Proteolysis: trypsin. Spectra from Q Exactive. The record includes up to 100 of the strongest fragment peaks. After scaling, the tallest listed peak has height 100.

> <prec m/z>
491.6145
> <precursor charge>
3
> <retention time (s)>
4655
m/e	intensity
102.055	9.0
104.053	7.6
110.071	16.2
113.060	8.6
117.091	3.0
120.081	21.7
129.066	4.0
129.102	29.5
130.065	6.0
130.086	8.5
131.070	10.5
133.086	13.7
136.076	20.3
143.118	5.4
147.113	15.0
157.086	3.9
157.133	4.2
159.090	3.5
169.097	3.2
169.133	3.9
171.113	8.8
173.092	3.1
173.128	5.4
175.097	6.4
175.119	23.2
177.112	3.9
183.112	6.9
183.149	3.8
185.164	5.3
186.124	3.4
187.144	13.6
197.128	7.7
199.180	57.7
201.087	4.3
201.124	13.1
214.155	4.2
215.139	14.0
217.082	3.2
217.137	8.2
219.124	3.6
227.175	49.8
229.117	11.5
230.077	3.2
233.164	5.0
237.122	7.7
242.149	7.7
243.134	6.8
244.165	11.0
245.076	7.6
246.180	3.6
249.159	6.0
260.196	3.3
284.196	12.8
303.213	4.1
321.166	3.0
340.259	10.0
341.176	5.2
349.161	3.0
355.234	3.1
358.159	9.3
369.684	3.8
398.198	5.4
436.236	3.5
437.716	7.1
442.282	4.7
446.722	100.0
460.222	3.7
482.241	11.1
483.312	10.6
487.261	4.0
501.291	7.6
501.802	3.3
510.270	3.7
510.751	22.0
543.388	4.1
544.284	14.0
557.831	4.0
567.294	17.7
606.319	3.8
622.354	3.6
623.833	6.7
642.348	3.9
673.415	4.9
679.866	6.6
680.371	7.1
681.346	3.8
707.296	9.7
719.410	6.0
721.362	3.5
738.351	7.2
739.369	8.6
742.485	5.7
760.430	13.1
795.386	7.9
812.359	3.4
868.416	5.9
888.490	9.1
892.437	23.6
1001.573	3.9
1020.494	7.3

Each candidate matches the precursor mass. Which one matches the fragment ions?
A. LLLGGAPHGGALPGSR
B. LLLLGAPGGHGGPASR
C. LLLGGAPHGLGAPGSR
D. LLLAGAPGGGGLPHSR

The answer is B. Matched b and y ions per candidate: 7 for A, 18 for B, 9 for C and 6 for D.

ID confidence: 99%
What each peak is:
110.07,H immonium
129.07,int. GA
143.12,int. LG-CO
169.10,int. AP
171.11,int. LG
175.12,y(1)
199.18,a(2)
227.18,b(2)
242.15,int. LGA
284.20,int. LLG
340.26,b(3)
341.18,y(7)++
349.16,int. PGGH
355.23,int. LLGA
369.68,y(8)++
398.20,y(9)++
437.72,y(10)-H2O++
446.72,y(10)++
482.24,y(11)++
487.26,y(5)
510.75,y(12)++
544.28,y(6)
567.29,y(13)++
623.83,y(14)++
680.37,y(15)++
681.35,y(7)
795.39,y(9)
892.44,y(10)
1020.49,y(12)